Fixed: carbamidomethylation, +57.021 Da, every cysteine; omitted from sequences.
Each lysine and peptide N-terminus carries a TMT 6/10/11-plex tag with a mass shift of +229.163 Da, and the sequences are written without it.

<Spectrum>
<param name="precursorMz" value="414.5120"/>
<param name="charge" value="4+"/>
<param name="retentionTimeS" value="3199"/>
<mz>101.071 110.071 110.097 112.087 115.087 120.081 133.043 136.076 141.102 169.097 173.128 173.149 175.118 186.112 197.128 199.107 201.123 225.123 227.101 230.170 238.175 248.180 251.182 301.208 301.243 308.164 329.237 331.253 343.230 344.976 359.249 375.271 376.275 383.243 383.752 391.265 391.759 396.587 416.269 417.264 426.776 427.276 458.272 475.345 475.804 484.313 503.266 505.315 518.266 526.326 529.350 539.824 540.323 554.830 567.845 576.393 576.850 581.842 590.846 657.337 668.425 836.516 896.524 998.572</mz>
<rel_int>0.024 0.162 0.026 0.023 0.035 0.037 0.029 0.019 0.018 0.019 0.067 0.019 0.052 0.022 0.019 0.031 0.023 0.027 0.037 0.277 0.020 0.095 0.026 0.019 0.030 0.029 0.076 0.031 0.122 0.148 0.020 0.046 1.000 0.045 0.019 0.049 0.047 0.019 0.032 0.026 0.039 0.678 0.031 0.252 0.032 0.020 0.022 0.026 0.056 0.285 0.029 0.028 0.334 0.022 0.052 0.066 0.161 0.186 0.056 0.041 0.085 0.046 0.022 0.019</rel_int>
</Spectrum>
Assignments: {"Imm-R-NH3": 112.087, "internal PA-CO": 141.102, "internal PA": 169.097, "internal SI-CO": 173.128, "internal PE-CO": 199.107, "internal SI": 201.123, "internal PE": 227.101, "whole tag": 230.170, "y2++": 238.175, "a1": 301.243, "b1": 329.237, "b4++": 343.230, "y1-NH3": 359.249, "y1": 376.275, "b5-NH3++": 383.243, "b5++": 391.759, "b2": 416.269, "b6++": 427.276, "y2": 475.345, "b7++": 475.804, "b3": 529.350, "b8++": 540.323, "y8-H2O++": 554.830, "y3": 576.393, "b9-H2O++": 581.842, "b9++": 590.846, "b4-NH3": 668.425, "b6-NH3": 836.516}
Peptide matches:
1. VSIRPAPETVK 0.99
Chemical formula: C69[13C]8H133N17[15N]2O20
Calculated monoisotopic mass: 1654.0183 Da
Error: +0.3 ppm
Matched intensity: 67%
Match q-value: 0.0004
From protein: Complement C3 (C3, Q2UVX4)
Location: 1364-1374
Protein's organism: Bos taurus
Neutral mass: 1654.019 Da

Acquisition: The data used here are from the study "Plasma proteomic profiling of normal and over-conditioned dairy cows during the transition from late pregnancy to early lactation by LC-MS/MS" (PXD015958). Sample origin: Bos taurus. The study asks how the plasma proteome of dairy cows changes during the transition from late pregnancy to early lactation, and whether it differs between over-conditioned (high body condition score) and normal cows. Plasma from 5 cows per group at days -49, +7 and +21 relative to calving was measured by TMT 10plex quantitative proteomics, with a pooled internal standard in each plex. Experimental condition: strain: Holstein; material: blood plasma. Digestion protease: trypsin. The instrument in this experiment was Q Exactive Plus.